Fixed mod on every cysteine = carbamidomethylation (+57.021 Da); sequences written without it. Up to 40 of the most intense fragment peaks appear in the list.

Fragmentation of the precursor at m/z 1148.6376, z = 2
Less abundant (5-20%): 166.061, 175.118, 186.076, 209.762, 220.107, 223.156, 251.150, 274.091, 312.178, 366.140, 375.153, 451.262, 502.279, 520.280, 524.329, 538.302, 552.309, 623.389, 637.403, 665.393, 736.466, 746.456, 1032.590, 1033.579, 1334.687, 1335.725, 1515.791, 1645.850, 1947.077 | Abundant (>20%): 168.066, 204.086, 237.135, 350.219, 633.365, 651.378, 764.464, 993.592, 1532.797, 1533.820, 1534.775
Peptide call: VHITSLLPTPEDNLEIVLHR 0.99
Share of listed intensity explained: 63%
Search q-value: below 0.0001
Protein match: Glycodelin (PAEP, P09466)
Protein positions: 59-78
Organism: Homo sapiens
Observed mass: 2295.261 Da
Residues the ladder does not order: V1-H2, P8-T9, P10-D12, N13-E15, V17-L18
Fragment assignments:
y1	175.118
int. HI-CO	223.156
b2	237.135
int. HI	251.150
y2	312.178
b3	350.219
b4	451.262
b5-H2O	520.280
y4	524.329
b5	538.302
a6	623.389
b6-H2O	633.365
y5	637.403
b6	651.378
a7	736.466
b7-H2O	746.456
b7	764.464
y8	993.592
y11	1334.687
y13-NH3	1515.791
y13	1532.797
y17	1947.077

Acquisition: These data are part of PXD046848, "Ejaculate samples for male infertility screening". Taxonomy: Homo sapiens. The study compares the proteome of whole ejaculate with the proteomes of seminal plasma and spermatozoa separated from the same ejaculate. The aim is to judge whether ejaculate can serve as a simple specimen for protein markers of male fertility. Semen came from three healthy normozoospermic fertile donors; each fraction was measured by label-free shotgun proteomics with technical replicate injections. Sample details: material: whole ejaculate; clinical group: healthy normozoospermic fertile. Cleaved with trypsin. The spectra were recorded on Q Exactive HF.